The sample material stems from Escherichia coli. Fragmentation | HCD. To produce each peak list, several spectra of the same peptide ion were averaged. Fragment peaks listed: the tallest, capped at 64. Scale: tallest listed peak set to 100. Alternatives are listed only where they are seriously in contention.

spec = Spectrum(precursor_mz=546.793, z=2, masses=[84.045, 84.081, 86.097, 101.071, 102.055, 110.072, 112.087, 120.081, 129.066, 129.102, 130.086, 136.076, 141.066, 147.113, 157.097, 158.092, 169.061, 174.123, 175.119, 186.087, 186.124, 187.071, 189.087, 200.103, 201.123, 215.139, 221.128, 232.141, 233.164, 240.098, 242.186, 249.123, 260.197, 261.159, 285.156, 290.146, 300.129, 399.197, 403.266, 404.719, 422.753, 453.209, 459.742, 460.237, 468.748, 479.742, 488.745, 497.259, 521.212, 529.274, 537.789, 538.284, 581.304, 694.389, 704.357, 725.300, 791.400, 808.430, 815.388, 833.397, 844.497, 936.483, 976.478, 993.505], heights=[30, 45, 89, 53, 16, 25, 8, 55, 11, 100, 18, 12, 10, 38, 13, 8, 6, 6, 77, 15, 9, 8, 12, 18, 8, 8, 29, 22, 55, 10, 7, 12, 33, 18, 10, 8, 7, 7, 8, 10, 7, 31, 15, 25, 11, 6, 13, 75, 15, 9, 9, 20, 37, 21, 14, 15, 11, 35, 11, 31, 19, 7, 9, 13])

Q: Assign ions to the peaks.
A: 175.119 (y1 +R); 290.146 (y2 +D); 453.209 (y3 +Y); 581.304 (y4 +K); 694.389 (y5 +L); 808.430 (y6 +N); 404.719 (y6^2); 936.483 (y7 +Q); 468.748 (y7^2); 993.505 (y8 +G); 497.259 (y8^2); 157.097 (b2 +VG); 285.156 (b3 +Q); 399.197 (b4 +N); 158.092 (y1-17); 791.400 (y6-17); 460.237 (y7-17^2); 976.478 (y8-17); 488.745 (y8-17^2); 129.102 (a2); 537.789 (p-18^2); 538.284 (p-17^2); 186.087 (int(GQ)); 242.186 (int(LK)); 300.129 (int(GQN)); 84.045 (immonium Q-17); 84.081 (immonium K-17); 86.097 (immonium L/I); 101.071 (immonium Q); 112.087 (immonium R-17); 136.076 (immonium Y)

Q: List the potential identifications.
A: VGQNLKYDR
How sure: firm
Could also be: n/a

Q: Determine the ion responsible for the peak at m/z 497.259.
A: The annotation at m/z 497.259 is y8^2, which stands for the last 8 residues (GQNLKYDR), charge 2+.

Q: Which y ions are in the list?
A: y1, y2, y3, y4, y5, y6, y7 and y8.

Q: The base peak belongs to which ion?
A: That peak, m/z 129.102, is a2: the first 2 residues (VG), charge 1+, minus CO.